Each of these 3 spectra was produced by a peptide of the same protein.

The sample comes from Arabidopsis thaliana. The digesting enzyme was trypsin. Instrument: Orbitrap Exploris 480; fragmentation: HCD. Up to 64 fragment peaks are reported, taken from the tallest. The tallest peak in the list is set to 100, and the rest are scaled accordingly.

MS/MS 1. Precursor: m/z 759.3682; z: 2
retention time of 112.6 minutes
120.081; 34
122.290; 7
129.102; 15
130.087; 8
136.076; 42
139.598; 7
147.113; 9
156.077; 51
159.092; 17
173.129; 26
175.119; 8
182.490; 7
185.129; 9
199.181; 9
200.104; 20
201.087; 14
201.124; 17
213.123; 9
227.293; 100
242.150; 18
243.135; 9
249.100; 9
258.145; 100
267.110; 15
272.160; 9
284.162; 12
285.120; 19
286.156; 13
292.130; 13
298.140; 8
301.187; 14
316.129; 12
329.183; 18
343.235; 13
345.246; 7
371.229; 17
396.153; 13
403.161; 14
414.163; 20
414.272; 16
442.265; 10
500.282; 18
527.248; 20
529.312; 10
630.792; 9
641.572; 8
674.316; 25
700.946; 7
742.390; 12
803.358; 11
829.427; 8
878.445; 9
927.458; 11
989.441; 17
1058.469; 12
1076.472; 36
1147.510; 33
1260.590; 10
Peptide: SGLLASWEFLEEH [99%]
Fragment matches:
120.081; 34 (immonium F)
122.290; 7 (?)
129.102; 15 (?)
130.087; 8 (?)
136.076; 42 (?)
139.598; 7 (?)
147.113; 9 (?)
156.077; 51 (y1)
159.092; 17 (immonium W)
173.129; 26 (?)
175.119; 8 (?)
182.490; 7 (?)
185.129; 9 (int(LA))
199.181; 9 (?)
200.104; 20 (?)
201.087; 14 (?)
201.124; 17 (?)
213.123; 9 (?)
227.293; 100 (?)
242.150; 18 (?)
243.135; 9 (int(LE))
249.100; 9 (?)
258.145; 100 (b3)
267.110; 15 (y2-18)
272.160; 9 (int(LAS))
284.162; 12 (?)
285.120; 19 (y2)
286.156; 13 (?)
292.130; 13 (?)
298.140; 8 (?)
301.187; 14 (?)
316.129; 12 (int(WE))
329.183; 18 (?)
343.235; 13 (a4)
345.246; 7 (?)
371.229; 17 (b4)
396.153; 13 (y3-18)
403.161; 14 (int(SWE))
414.163; 20 (y3)
414.272; 16 (a5)
442.265; 10 (b5)
500.282; 18 (?)
527.248; 20 (y4)
529.312; 10 (?)
630.792; 9 (?)
641.572; 8 (?)
674.316; 25 (y5)
700.946; 7 (?)
742.390; 12 (?)
803.358; 11 (y6)
829.427; 8 (?)
878.445; 9 (?)
927.458; 11 (?)
989.441; 17 (y7)
1058.469; 12 (y8-18)
1076.472; 36 (y8)
1147.510; 33 (y9)
1260.590; 10 (y10)

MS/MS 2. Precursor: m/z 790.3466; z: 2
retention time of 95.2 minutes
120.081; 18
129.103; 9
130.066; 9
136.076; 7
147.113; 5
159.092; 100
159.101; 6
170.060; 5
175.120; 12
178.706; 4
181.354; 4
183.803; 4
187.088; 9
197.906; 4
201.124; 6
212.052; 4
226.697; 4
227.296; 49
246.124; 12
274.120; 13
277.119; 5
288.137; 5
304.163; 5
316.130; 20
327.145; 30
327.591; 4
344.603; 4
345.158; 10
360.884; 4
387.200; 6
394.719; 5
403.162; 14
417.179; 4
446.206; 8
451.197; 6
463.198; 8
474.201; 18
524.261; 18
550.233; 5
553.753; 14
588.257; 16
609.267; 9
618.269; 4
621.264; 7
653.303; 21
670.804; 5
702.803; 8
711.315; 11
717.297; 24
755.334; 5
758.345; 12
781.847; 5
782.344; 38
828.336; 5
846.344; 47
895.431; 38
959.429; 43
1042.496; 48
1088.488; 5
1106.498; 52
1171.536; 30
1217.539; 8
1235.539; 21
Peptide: ASWEFLEEHM(+15.99)ER [95%]
Fragment matches:
120.081; 18 (immonium F)
129.103; 9 (?)
130.066; 9 (?)
136.076; 7 (?)
147.113; 5 (?)
159.092; 100 (immonium W)
159.101; 6 (?)
170.060; 5 (?)
175.120; 12 (y1)
178.706; 4 (?)
181.354; 4 (?)
183.803; 4 (?)
187.088; 9 (?)
197.906; 4 (?)
201.124; 6 (?)
212.052; 4 (?)
226.697; 4 (?)
227.296; 49 (?)
246.124; 12 (int(SW-28))
274.120; 13 (int(SW))
277.119; 5 (int(EF))
288.137; 5 (int(WE-28))
304.163; 5 (y2)
316.130; 20 (int(WE))
327.145; 30 (b3-18)
327.591; 4 (?)
344.603; 4 (?)
345.158; 10 (b3)
360.884; 4 (?)
387.200; 6 (y3-64)
394.719; 5 (?)
403.162; 14 (int(SWE))
417.179; 4 (?)
446.206; 8 (a4)
451.197; 6 (y3)
463.198; 8 (int(WEF))
474.201; 18 (b4)
524.261; 18 (y4-64)
550.233; 5 (int(SWEF))
553.753; 14 (y8^2+)
588.257; 16 (y4)
609.267; 9 (y9-18^2+)
618.269; 4 (y9^2+)
621.264; 7 (b5)
653.303; 21 (y5-64)
670.804; 5 (?)
702.803; 8 (y10-17^2+)
711.315; 11 (y10^2+)
717.297; 24 (y5)
755.334; 5 (?)
758.345; 12 (precursor-64^2+)
781.847; 5 (?)
782.344; 38 (y6-64)
828.336; 5 (y6-18)
846.344; 47 (y6)
895.431; 38 (y7-64)
959.429; 43 (y7)
1042.496; 48 (y8-64)
1088.488; 5 (y8-18)
1106.498; 52 (y8)
1171.536; 30 (y9-64)
1217.539; 8 (y9-18)
1235.539; 21 (y9)

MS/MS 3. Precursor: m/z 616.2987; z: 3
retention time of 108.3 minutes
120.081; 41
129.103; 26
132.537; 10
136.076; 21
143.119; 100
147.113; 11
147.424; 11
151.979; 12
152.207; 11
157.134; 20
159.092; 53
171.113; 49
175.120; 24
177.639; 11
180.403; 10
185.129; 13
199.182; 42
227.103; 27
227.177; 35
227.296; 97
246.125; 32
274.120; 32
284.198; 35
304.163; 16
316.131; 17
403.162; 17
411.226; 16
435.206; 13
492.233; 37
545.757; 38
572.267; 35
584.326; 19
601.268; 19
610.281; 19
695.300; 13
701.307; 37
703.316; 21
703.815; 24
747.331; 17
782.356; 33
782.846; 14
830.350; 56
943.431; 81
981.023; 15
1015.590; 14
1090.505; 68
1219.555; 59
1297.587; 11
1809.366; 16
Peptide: GLLASWEFLEEHMER [99%]
Fragment matches:
120.081; 41 (immonium F)
129.103; 26 (?)
132.537; 10 (?)
136.076; 21 (?)
143.119; 100 (a2)
147.113; 11 (?)
147.424; 11 (?)
151.979; 12 (?)
152.207; 11 (?)
157.134; 20 (int(LA-28))
159.092; 53 (immonium W)
171.113; 49 (b2)
175.120; 24 (y1)
177.639; 11 (?)
180.403; 10 (?)
185.129; 13 (int(LA))
199.182; 42 (int(LL-28))
227.103; 27 (?)
227.177; 35 (int(LL))
227.296; 97 (?)
246.125; 32 (int(SW-28))
274.120; 32 (int(SW))
284.198; 35 (b3)
304.163; 16 (y2)
316.131; 17 (int(WE))
403.162; 17 (int(SWE))
411.226; 16 (?)
435.206; 13 (y3)
492.233; 37 (?)
545.757; 38 (y8^2+)
572.267; 35 (y4)
584.326; 19 (?)
601.268; 19 (y9-18^2+)
610.281; 19 (y9^2+)
695.300; 13 (?)
701.307; 37 (y5)
703.316; 21 (y10^2+)
703.815; 24 (y10^2+ isotope)
747.331; 17 (?)
782.356; 33 (y12^2+)
782.846; 14 (?)
830.350; 56 (y6)
943.431; 81 (y7)
981.023; 15 (?)
1015.590; 14 (?)
1090.505; 68 (y8)
1219.555; 59 (y9)
1297.587; 11 (?)
1809.366; 16 (?)

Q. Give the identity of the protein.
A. Acetyl-CoA carboxylase 1 (ACC1, Q38970).